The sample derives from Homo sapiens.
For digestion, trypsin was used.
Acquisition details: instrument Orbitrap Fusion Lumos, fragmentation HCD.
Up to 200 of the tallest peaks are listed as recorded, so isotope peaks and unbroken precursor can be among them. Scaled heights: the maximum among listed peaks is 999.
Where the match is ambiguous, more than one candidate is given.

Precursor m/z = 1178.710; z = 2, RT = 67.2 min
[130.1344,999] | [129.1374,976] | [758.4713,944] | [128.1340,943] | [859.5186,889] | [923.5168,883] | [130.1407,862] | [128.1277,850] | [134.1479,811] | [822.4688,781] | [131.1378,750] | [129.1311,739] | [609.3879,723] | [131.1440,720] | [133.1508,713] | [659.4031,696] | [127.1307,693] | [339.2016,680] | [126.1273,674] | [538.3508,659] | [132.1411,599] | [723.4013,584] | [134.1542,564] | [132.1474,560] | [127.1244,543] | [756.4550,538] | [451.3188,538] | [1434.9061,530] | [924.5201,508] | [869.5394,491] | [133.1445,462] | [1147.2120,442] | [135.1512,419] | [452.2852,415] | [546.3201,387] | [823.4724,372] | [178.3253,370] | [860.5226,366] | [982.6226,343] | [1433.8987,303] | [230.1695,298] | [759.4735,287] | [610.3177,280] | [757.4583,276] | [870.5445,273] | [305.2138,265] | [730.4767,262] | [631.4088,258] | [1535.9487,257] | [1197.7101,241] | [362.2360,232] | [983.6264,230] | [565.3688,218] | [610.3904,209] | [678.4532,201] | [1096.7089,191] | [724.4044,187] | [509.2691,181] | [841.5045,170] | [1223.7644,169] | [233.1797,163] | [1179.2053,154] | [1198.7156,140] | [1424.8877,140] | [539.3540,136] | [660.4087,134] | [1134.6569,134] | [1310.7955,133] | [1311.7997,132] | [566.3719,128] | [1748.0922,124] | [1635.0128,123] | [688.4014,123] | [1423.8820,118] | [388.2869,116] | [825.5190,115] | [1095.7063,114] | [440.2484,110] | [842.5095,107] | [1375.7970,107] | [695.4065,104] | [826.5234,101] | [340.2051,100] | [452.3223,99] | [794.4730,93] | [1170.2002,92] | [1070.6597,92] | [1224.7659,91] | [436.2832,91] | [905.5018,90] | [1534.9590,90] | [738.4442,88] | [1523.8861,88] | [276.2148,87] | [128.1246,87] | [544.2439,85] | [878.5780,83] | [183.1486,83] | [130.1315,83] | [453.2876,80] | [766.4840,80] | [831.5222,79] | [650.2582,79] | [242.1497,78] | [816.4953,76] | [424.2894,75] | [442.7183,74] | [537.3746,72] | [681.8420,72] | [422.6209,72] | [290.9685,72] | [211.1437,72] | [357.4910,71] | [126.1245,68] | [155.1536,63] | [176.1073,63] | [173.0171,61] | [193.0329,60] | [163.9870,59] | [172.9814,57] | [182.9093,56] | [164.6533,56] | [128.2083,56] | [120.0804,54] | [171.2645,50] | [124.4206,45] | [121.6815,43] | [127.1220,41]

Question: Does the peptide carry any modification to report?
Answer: Yes, the peptide has a TMTpro tag on the N-terminus, oxidation on M2 and a TMTpro tag on K16.

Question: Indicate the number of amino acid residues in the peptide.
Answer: The peptide has 16 residues.

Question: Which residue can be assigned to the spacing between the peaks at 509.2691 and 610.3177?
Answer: A gap of 101.0486 fits threonine (T), residue mass 101.0477.

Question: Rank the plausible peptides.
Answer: {"(tmtpro)-GM(ox)TLVTPLQLLLFASK(tmtpro)": 0.99}

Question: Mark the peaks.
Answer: 451.3188 -> y1 +K(tmtpro), 538.3508 -> y2 +S, 609.3879 -> y3 +A, 756.4550 -> y4 +F, 869.5394 -> y5 +L, 982.6226 -> y6 +L, 1095.7063 -> y7 +L, 1223.7644 -> y8 +Q, 1433.8987 -> y10 +PL, 1534.9590 -> y11 +T, 362.2360 -> b1 +(tmtpro)-G, 509.2691 -> b2 +M(ox), 610.3177 -> b3 +T, 723.4013 -> b4 +L, 822.4688 -> b5 +V, 923.5168 -> b6 +T, 738.4442 -> y4-H2O, 546.3201 -> b3-CH4SO, 659.4031 -> b4-CH4SO, 758.4713 -> b5-CH4SO, 859.5186 -> b6-CH4SO, 905.5018 -> b6-H2O, 1197.7101 -> b9-CH4SO, 1310.7955 -> b10-CH4SO, 1423.8820 -> b11-CH4SO, 695.4065 -> a4, 794.4730 -> a5, 1170.2002 -> precursor-NH3^2, 339.2016 -> internal PLQ, 440.2484 -> internal TPLQ, 452.2852 -> internal PLQL, 565.3688 -> internal PLQLL, 678.4532 -> internal PLQLLL, 120.0804 -> imm. F, 305.2138 -> tag ion, 126.1245 -> reporter ion, 126.1273 -> reporter ion, 127.1220 -> reporter ion, 127.1244 -> reporter ion, 127.1307 -> reporter ion, 128.1246 -> reporter ion, 128.1277 -> reporter ion, 128.1340 -> reporter ion, 129.1311 -> reporter ion, 129.1374 -> reporter ion, 130.1315 -> reporter ion, 130.1344 -> reporter ion, 130.1407 -> reporter ion, 131.1378 -> reporter ion, 131.1440 -> reporter ion, 132.1411 -> reporter ion, 132.1474 -> reporter ion, 133.1445 -> reporter ion, 133.1508 -> reporter ion, 134.1479 -> reporter ion, 134.1542 -> reporter ion, 135.1512 -> reporter ion, 340.2051 -> internal PLQ M+1, 452.3223 -> y1 M+1, 453.2876 -> internal PLQL M+1, 539.3540 -> y2 M+1, 566.3719 -> internal PLQLL M+1, 610.3904 -> y3 M+1, 660.4087 -> b4-CH4SO M+1, 724.4044 -> b4 M+1, 757.4583 -> y4 M+1, 759.4735 -> b5-CH4SO M+1, 823.4724 -> b5 M+1, 860.5226 -> b6-CH4SO M+1, 870.5445 -> y5 M+1, 924.5201 -> b6 M+1, 983.6264 -> y6 M+1, 1198.7156 -> b9-CH4SO M+1, 1224.7659 -> y8 M+1, 1311.7997 -> b10-CH4SO M+1, 1424.8877 -> b11-CH4SO M+1

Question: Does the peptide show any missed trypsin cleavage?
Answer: No, none.

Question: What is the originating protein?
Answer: ATP-dependent RNA helicase A (DHX9, Q08211), residues 1058 to 1073.